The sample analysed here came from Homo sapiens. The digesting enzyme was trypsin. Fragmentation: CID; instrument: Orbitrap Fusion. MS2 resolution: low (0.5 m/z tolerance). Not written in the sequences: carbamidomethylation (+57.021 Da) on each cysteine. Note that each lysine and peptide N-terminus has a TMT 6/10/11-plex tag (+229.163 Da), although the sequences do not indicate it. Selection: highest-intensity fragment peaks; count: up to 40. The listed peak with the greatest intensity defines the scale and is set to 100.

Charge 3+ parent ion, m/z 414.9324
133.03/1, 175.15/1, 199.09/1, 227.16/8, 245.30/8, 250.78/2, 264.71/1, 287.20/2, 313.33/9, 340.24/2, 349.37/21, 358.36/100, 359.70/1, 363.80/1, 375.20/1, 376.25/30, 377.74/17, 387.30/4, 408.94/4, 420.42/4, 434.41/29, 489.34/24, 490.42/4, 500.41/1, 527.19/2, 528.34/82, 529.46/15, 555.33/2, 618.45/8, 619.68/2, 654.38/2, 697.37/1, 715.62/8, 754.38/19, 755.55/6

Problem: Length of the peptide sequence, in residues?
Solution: Its length is 7 residues.

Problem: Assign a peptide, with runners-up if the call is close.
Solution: GQIPEIK, almost certain

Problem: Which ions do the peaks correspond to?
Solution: 358.36 [y4++], 528.34 [b3], 376.25 [y1], 434.41 [b6++], 489.34 [y2], 349.37 [y4-H2O++], 754.38 [b5], 377.74 [b5++], 529.46 [b3 iso1], 313.33 [b4++], 245.30 [y2++], 618.45 [y3], 715.62 [y4], 755.55 [b5 iso1], 490.42 [y2 iso1], 387.30 [a2], 408.94 [p-H2O+++], 287.20 [b1]

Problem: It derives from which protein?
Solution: Prefoldin subunit 3 (VBP1, P61758), residues 76 to 82.

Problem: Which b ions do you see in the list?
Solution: b1, b3, b4, b5 and b6.